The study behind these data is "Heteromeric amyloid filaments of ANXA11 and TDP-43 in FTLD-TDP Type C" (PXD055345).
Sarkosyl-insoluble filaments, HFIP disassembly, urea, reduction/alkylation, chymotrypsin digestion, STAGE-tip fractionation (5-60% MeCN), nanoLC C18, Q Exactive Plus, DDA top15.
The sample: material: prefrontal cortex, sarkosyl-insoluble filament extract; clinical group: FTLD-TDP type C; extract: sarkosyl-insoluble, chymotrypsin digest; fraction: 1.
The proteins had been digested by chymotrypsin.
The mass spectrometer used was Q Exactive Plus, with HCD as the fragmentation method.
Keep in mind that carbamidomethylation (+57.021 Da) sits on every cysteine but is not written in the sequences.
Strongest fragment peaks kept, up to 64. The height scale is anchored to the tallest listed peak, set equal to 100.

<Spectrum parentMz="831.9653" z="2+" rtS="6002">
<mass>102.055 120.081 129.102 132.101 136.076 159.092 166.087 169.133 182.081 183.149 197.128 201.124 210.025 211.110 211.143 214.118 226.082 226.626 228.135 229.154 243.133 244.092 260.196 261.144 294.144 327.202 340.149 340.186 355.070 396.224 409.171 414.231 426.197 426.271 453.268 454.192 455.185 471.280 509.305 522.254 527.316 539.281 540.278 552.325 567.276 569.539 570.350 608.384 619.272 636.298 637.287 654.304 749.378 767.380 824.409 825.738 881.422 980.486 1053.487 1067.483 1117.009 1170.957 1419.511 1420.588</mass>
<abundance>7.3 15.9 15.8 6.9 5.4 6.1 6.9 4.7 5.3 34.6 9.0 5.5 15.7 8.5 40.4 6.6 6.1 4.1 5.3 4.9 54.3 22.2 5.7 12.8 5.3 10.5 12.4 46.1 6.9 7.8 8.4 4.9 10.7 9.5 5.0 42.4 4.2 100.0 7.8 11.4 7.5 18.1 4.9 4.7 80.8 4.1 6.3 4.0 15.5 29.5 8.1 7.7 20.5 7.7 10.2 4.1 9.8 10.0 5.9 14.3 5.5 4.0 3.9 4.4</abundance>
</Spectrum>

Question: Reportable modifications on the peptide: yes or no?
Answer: Yes, it is modified: cyclisation to pyroglutamate on the N-terminus.

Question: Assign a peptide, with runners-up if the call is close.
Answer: (pyro)-QVENISIGGVLVPLEL
Probability correct: 99%

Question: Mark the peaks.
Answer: 471.280 y(4), 567.276 b(5), 243.133 y(2)-H2O, 340.186 int. PLE, 454.192 b(4), 211.143 int. PL, 183.149 int. PL-CO, 636.298 b(6)-H2O, 244.092 int. EN, 749.378 b(7)-H2O, 539.281 a(5), 261.144 y(2), 340.149 b(3), 426.197 a(4), 327.202 int. IGGV, 824.409 b(8), 980.486 b(10), 881.422 b(9), 197.128 int. VP, 211.110 b(2), 637.287 b(6)-NH3, 654.304 b(6), 767.380 b(7), 102.055 E immonium, 132.101 y(1), 214.118 int. GGV, 570.350 y(5), 226.082 int. EN-H2O, 201.124 int. IS, 228.135 int. NI, 453.268 y(4)-H2O, 169.133 int. VP-CO

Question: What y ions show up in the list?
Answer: y1, y2, y4 and y5.

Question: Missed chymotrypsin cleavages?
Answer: Missed cleavages: 2; C-terminal to L11 and L14.